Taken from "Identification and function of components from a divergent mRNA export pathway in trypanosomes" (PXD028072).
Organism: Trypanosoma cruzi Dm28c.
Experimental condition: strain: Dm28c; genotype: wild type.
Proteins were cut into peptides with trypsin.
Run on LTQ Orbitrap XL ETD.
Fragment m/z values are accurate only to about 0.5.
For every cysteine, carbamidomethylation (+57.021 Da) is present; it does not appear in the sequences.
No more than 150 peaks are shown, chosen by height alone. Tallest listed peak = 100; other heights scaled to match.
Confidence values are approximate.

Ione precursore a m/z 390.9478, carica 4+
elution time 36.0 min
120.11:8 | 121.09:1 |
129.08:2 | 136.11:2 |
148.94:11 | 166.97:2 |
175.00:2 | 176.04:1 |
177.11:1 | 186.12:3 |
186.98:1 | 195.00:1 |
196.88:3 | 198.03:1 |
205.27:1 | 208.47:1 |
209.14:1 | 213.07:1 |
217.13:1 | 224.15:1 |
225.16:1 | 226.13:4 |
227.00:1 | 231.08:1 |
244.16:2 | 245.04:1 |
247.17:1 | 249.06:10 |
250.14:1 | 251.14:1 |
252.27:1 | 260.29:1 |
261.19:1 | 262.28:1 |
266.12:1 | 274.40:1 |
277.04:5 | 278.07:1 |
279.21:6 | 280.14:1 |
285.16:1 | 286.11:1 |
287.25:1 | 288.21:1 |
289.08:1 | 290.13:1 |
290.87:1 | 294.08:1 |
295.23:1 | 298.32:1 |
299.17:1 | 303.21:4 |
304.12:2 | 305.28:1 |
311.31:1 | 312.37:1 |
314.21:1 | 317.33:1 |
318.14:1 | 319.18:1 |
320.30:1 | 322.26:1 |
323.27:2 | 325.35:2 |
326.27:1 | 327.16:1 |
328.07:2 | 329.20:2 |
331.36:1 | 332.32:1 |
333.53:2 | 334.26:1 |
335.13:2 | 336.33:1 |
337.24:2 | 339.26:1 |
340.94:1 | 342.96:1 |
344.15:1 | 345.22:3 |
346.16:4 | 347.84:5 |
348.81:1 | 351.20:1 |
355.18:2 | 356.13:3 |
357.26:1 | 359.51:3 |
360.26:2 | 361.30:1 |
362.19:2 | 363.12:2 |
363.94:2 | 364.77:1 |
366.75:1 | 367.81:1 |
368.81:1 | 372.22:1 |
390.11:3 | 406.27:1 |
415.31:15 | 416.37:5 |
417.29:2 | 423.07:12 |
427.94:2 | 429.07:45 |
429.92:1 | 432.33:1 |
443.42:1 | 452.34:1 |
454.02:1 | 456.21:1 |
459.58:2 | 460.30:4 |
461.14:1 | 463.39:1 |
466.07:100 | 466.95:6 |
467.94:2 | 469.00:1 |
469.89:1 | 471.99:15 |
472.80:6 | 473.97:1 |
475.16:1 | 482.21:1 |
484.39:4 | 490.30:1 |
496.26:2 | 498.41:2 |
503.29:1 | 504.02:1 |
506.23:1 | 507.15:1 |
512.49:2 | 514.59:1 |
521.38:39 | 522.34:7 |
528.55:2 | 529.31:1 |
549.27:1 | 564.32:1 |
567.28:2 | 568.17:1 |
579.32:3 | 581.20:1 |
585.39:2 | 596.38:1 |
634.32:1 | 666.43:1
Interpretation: FEDKPDYSYLKR
How sure: 99%
Next best: nothing close
Mods: none | Formula: C72H105N17O22 | Calculated mass: 1559.7620 Da | Matched intensity: 55% | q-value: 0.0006 | Observed mass: 1559.762 Da | Order taken from the database: P5-D6, Y7-S8, Y9-L10
Annotation:
y1 175.00
y2 303.21
y4 579.32
y6²⁺ 415.31
y8²⁺ 521.38
y9²⁺ 585.39
y10³⁺ 429.07
y11³⁺ 471.99
b2 277.04
y10-H2O³⁺ 423.07
y11-H2O³⁺ 466.07
a2 249.06
F immonium 120.11